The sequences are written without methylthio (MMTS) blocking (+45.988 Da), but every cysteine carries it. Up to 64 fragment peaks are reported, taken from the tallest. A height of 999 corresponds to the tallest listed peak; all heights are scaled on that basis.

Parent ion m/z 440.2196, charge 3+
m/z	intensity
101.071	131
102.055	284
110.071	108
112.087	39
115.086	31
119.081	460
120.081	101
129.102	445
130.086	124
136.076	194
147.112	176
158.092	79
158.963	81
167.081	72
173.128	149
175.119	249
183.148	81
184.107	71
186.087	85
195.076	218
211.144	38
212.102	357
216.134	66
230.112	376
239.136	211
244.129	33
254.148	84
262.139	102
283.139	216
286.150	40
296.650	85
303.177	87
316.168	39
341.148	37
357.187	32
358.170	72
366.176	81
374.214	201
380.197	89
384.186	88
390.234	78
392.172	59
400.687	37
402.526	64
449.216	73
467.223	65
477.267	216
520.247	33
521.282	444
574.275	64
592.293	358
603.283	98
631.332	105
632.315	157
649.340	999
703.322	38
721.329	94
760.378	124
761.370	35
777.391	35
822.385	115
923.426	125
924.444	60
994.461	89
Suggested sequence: IPNATTEN(+0.98)SKDK
Match probability: 0.99
PTMs: deamidation on N8
Monoisotopic mass: 1317.6412 Da
Precursor mass error: -3.2 ppm
Share of listed intensity explained: 36%
Bond coverage: 11 of 11
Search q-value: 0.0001
Protein's organism: Saccharomyces cerevisiae
Residues whose order the peaks leave open: none
Peak assignments: 102.055 is imm. E, 129.102 is y1-18, 130.086 is y1-17, 147.112 is y1, 183.148 is a2, 211.144 is b2, 239.136 is y4^2+, 244.129 is y2-18, 262.139 is y2, 283.139 is int(PNA), 296.650 is y5^2+, 384.186 is int(PNAT), 390.234 is y3, 402.526 is y11^3+, 477.267 is y4, 574.275 is y5-18, 592.293 is y5, 603.283 is y11^2+, 703.322 is y6-18, 721.329 is y6, 822.385 is y7, 923.426 is y8, 994.461 is y9

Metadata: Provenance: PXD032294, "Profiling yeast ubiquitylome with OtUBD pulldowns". The biological source of the sample is Saccharomyces cerevisiae. Experimental condition: material: whole cell lysate, affinity pulldown eluate; medium: YPD; time: mid-exponential phase. The protease here was trypsin. Measured on Q Exactive.